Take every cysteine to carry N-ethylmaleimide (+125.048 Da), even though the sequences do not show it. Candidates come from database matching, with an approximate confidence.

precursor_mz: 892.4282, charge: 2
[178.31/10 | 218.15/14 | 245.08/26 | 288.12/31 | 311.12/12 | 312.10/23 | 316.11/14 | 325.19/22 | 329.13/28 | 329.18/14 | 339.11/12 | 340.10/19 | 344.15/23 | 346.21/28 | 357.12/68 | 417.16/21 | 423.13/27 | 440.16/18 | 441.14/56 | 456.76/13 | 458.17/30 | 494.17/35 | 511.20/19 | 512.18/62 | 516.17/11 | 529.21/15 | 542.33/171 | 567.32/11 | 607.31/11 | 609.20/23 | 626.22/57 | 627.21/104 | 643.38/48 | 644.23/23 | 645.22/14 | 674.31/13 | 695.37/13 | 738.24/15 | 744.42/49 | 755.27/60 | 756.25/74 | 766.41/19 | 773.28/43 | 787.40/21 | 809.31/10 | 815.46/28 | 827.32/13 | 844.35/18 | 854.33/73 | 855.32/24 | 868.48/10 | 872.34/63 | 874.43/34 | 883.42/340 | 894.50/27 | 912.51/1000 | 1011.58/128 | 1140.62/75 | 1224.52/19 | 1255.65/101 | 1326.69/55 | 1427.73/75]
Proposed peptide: QCTADEVPATTPVQAK - very strong, 99%
Modified residues: only the fixed ones | Chemical formula: C75H122N20O28S | Theoretical neutral mass: 1782.8458 Da | Precursor error: -2.2 ppm | Matched intensity: 91% | Cleavages seen: 12 of 15 | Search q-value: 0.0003 | From protein: Pol II transcription elongation factor (FGENESH: predicted gene_2.220, A0A0K3C9I1) | Position in protein: 379-394 | Protein's organism: Rhodotorula toruloides | Precursor neutral mass: 1782.842 Da | Stretches of unproven order: Q1-C2, P12-V13, A15-K16
Identified fragments:
m/z 218.15: y2
m/z 245.08: internal DE
m/z 288.12: internal TAD
m/z 316.11: internal ADE
m/z 325.19: internal PVQ
m/z 329.13: a2
m/z 329.18: y3-NH3
m/z 339.11: b2-H2O
m/z 340.10: b2-NH3
m/z 344.15: internal DEV
m/z 346.21: y3
m/z 357.12: b2
m/z 417.16: internal TADE
m/z 440.16: b3-H2O
m/z 441.14: b3-NH3
m/z 456.76: y9++
m/z 458.17: b3
m/z 511.20: b4-H2O
m/z 512.18: b4-NH3
m/z 516.17: internal CTAD
m/z 529.21: b4
m/z 542.33: y5
m/z 567.32: internal PATTPV
m/z 626.22: b5-H2O
m/z 627.21: b5-NH3
m/z 643.38: y6
m/z 644.23: b5
m/z 744.42: y7
m/z 755.27: b6-H2O
m/z 756.25: b6-NH3
m/z 773.28: b6
m/z 815.46: y8
m/z 844.35: a7
m/z 854.33: b7-H2O
m/z 855.32: b7-NH3
m/z 872.34: b7
m/z 883.42: precursor-H2O++
m/z 894.50: y9-H2O
m/z 912.51: y9
m/z 1011.58: y10
m/z 1140.62: y11
m/z 1224.52: b11-H2O
m/z 1255.65: y12
m/z 1326.69: y13
m/z 1427.73: y14

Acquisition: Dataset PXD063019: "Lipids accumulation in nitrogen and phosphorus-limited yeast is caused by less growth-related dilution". The study's record names Yarrowia lipolytica and Rhodotorula toruloides. Recorded for this sample: strain: IFO0880; material: cells; method: label-free data-dependent acquisition, Orbitrap Fusion Lumos. The proteins were cleaved with trypsin. How were the ions fragmented? By HCD.